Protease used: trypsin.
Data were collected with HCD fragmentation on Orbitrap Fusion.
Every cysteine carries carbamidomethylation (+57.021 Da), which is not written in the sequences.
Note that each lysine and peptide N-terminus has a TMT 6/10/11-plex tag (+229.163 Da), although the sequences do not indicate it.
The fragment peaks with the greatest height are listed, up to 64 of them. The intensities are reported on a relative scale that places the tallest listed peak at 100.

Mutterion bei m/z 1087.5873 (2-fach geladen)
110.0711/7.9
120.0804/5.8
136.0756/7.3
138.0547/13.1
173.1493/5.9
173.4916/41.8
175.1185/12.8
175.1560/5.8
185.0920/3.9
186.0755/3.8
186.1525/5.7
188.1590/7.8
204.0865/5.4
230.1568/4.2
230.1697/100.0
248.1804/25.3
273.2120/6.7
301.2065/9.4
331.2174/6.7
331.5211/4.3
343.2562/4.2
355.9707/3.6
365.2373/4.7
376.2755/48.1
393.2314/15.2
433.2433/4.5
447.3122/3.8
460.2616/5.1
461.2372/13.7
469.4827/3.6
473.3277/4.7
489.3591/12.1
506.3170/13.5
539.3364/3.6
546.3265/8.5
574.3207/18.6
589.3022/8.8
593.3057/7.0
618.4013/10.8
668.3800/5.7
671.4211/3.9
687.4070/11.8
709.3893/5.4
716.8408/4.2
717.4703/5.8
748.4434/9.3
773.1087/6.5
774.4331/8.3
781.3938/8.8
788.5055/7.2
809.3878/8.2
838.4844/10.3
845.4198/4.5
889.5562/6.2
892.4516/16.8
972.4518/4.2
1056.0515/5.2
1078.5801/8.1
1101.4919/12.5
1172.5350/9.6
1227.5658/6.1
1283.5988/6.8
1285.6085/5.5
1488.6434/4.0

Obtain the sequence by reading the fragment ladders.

Precursor m/z 1087.5873 at 2+ works out to 2173.160 Da neutral mass.

Starting from water plus a proton (19.018), the y series reads from the C-terminus:
y1 376.2755: +357.2577 = K(+229.16)
y2 489.3591: +113.0836 = L/I
y3 618.4013: +129.0422 = E
y4 717.4703: +99.0690 = V
y5 788.5055: +71.0352 = A
y6 889.5562: +101.0507 = T
Between the last y ion and the whole peptide (MH+): 1284.61 = an unassigned stretch

b series, read from the N-terminus, starting from a proton (1.007):
b1 331.2174: +330.2101 = T with the terminal +229.16
b2 460.2616: +129.0442 = E
b3 589.3022: +129.0406 = E
b5 809.3878: +220.0856 = tentatively G + Y, order unknown
b6 972.4518: +163.0640 = Y
b7 1101.4919: +129.0401 = E
b8 1172.5350: +71.0431 = A
b9 1285.6085: +113.0735 = L/I

These steps get as far as TEE<gap 220.0856>YEALTAVELK, leaving the gaps open. Leu and Ile weigh the same, so both are written L.

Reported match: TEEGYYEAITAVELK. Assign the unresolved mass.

GY accounts for the 220.0856 gap (calc. 220.085).
Its calculated mass is 2173.156 Da, and the precursor gives 2173.160.

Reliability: 0.99
Ion assignments: cleaved tag 230.1697; y1+ 376.2755; b7+ 1101.4919; y2+ 489.3591; y3+ 618.4013; b8+ 1172.5350; b3+ 589.3022; a5+ 781.3938; b5+ 809.3878; precursor-H2O++ 1078.5801; immonium Y 136.0756; y5+ 788.5055; b1+ 331.2174; y6+ 889.5562; y4+ 717.4703; b9+ 1285.6085; b2+ 460.2616; b6+ 972.4518